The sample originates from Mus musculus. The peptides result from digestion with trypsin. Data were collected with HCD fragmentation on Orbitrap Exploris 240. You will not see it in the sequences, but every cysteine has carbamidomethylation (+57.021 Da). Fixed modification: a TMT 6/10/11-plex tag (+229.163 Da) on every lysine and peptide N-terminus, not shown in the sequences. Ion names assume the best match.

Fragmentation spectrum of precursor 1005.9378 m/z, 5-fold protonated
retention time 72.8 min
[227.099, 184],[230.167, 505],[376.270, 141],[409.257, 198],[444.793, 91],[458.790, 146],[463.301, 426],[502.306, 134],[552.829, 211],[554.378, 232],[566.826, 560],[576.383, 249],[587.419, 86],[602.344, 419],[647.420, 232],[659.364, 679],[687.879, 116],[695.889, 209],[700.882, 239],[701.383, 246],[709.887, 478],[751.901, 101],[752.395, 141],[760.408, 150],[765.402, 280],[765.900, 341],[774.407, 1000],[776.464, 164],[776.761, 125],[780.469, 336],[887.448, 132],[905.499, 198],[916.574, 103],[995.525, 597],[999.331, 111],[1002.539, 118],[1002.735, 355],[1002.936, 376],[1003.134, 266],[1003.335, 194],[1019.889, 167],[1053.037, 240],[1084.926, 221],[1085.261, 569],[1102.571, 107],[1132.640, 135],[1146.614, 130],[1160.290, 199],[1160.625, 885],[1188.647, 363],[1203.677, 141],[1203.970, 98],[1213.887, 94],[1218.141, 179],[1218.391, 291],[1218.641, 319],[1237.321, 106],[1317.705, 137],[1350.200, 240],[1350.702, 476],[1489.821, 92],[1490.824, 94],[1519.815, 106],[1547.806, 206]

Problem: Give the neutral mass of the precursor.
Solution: Neutral mass: 5024.653 Da; formula: (m/z − 1.00728) × 5.

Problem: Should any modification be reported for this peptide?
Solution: Yes, modified as follows: deamidation on N22.

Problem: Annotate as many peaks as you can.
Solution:
mz,ion
227.099,internal EP
230.167,intact tag
376.270,y1
409.257,b3++
458.790,b4++
463.301,y2
502.306,b5++
554.378,internal PVK
566.826,b6++
576.383,y3
587.419,b1
602.344,b7++
647.420,y4
659.364,b8++
700.882,b9-H2O++
701.383,b9-H2O++ 13C
709.887,b9++
765.402,b10-H2O++
765.900,b10-NH3++
774.407,b10++
776.464,y5
780.469,internal PEPVK
887.448,b12++
905.499,y6
916.574,b4
995.525,y14++
1002.539,precursor-NH3^5
1002.735,precursor-NH3^5 13C
1002.936,precursor-NH3^5 13C2
1003.134,precursor-NH3^5 13C3
1053.037,y15++
1084.926,y24+++
1085.261,y24+++ 13C
1102.571,y16++
1132.640,b6
1160.290,y26+++
1188.647,y9
1203.677,b7
1350.200,y21++
1350.702,y21++ 13C
1519.815,y22-H2O++
1547.806,b10

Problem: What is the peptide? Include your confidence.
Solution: KTEVSEANTEPEPVKPEGLVVN(deam)GKEEEPSVEEALSK
Chance of being right: 95%
Lower-ranked matches: none

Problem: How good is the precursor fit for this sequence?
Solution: Using the theoretical m/z of 1005.9534, one obtains an error of -15.5 ppm.

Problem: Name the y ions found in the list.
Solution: y1, y2, y3, y4, y5, y6, y9, y14, y15, y16, y21, y24 and y26.

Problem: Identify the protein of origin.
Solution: Beta-adducin (Add2, Q9QYB8), residues 628 to 663.